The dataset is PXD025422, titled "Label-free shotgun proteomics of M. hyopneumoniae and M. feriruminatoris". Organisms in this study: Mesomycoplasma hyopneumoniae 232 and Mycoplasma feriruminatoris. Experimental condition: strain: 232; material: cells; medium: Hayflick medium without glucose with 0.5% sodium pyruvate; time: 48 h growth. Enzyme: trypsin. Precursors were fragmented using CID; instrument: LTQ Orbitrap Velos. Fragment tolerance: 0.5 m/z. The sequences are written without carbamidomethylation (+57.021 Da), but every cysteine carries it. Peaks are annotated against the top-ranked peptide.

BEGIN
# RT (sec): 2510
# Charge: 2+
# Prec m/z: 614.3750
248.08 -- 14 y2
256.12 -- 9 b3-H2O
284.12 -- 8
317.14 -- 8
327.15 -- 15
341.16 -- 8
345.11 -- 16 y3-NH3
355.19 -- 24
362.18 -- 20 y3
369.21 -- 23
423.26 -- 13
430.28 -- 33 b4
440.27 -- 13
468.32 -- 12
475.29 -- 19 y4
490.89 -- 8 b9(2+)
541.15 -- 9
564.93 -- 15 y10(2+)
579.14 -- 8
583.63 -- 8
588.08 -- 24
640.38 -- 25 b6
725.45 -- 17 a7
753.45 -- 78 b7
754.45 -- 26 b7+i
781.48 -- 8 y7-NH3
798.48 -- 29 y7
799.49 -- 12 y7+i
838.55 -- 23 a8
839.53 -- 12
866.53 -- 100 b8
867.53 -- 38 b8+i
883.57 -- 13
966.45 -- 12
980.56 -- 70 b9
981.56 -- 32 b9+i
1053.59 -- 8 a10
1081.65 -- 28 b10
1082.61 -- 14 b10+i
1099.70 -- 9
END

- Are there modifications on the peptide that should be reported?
  No, there is none to report.

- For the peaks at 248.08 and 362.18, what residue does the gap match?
  Gap of 114.10 observed, consistent with residue mass 114.04 for asparagine (N).

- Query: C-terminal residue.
  The residue is lysine (K).

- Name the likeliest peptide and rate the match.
  1. VSSRPILLNTK [almost certain]

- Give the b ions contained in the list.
  b4, b6, b7, b8, b9 and b10.

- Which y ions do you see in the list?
  y2, y3, y4, y7 and y10.

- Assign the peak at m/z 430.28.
  m/z 430.28 represents b4, namely the first 4 residues (VSSR), charge 1+.